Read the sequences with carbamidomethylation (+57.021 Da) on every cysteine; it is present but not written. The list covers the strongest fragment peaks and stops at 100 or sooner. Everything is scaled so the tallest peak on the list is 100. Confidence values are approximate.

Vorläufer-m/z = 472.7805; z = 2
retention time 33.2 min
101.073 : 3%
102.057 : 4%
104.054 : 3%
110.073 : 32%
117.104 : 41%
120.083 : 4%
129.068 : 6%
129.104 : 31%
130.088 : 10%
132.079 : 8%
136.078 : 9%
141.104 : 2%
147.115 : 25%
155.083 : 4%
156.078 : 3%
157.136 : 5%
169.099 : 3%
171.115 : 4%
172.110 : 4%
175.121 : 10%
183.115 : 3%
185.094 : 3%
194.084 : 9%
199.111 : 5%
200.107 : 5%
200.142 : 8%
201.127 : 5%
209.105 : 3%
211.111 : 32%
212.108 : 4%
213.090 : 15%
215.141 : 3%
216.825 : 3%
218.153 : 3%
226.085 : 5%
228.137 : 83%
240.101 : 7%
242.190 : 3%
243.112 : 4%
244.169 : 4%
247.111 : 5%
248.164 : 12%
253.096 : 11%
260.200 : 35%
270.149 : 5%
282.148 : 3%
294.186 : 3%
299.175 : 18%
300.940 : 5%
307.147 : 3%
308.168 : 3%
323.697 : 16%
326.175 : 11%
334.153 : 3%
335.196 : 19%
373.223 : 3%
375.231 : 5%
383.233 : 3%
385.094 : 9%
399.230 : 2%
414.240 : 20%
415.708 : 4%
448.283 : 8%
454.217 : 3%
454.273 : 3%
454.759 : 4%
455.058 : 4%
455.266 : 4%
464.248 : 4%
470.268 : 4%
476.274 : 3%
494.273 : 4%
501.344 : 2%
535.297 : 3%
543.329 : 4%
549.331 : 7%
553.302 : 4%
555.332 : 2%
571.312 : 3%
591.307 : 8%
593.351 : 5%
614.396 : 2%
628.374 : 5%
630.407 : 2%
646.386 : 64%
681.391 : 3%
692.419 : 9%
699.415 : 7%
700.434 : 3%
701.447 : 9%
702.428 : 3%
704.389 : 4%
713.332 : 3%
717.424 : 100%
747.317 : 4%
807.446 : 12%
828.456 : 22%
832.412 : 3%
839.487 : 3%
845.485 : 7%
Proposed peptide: VQAPTLSTK
Match confidence: 0.99
Calculated monoisotopic mass: 943.5338 Da | Mass error: +13.3 ppm | Matched intensity: 57% | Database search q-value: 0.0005 | From protein: DUF4828 domain-containing protein (MX635_09995, A0AAW8RC89) | Location: 30-38 | Precursor neutral mass: 943.546 Da
Peak labels:
| m/z | ion |
|---|---|
| 147.115 | y1 |
| 248.164 | y2 |
| 335.196 | y3 |
| 448.283 | y4 |
| 549.331 | y5 |
| 646.386 | y6 |
| 323.697 | y6++ |
| 717.424 | y7 |
| 845.485 | y8 |
| 228.137 | b2 |
| 299.175 | b3 |
| 129.104 | y1-H2O |
| 130.088 | y1-NH3 |
| 628.374 | y6-H2O |
| 699.415 | y7-H2O |
| 828.456 | y8-NH3 |
| 414.240 | y8-H2O++ |
| 211.111 | b2-NH3 |
| 282.148 | b3-NH3 |
| 200.142 | a2 |
| 141.104 | internal AP-CO |
| 169.099 | internal AP |
| 171.115 | internal PT-CO |
| 172.110 | internal QA-CO |
| 183.115 | internal LS-H2O |
| 199.111 | internal PT |
| 200.107 | internal QA |
| 201.127 | internal LS |
| 215.141 | internal TL |
| 270.149 | internal APT |
| 383.233 | internal APTL |
| 399.230 | internal PTLS |
| 101.073 | Q immonium |

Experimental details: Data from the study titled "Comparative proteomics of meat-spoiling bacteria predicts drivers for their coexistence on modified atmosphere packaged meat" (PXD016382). Cleavage enzyme: trypsin. Instrument: Q Exactive HF-X; fragmentation: HCD.